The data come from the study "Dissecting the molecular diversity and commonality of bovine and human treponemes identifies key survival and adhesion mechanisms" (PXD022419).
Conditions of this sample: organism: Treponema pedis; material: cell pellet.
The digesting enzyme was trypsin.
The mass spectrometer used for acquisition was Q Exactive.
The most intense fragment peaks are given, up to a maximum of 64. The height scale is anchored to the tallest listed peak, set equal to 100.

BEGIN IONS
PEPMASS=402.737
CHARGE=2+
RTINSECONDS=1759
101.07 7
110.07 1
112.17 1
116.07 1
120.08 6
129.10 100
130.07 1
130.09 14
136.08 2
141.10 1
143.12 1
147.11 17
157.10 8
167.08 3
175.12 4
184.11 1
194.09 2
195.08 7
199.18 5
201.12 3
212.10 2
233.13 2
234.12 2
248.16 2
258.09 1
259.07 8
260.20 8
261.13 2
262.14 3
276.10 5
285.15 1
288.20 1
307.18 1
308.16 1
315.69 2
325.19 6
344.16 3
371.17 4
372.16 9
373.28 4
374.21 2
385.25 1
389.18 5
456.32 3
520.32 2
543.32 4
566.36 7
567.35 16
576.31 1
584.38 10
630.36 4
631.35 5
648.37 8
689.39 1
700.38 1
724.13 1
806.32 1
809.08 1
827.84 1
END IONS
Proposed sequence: GVQM[Oxidation]LIK, probability 0.99
Modified residues: oxidation on M4 | Share of listed intensity explained: 62% | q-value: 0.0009 | Protein: Betaine reductase complex component B subunitgamma (TPE_0062, S5ZRD6) | Neutral mass: 803.459 Da
Interpreted peaks: a2 129.10 | y1 147.11 | y1-NH3 130.09 | y5-CH4SO 584.38 | y2 260.20 | b2 157.10 | y5 648.37 | imm(Q) 101.07 | y5-NH3 631.35 | int QM[Oxidation]L 389.18 | int QM[Oxidation] 276.10 | y3 373.28 | y4-CH4SO 456.32 | y4 520.32 | int M[Oxidation]L 261.13 | int M[Oxidation]LI 374.21 | int M[Oxidation]L-CO 233.13 | b3 285.15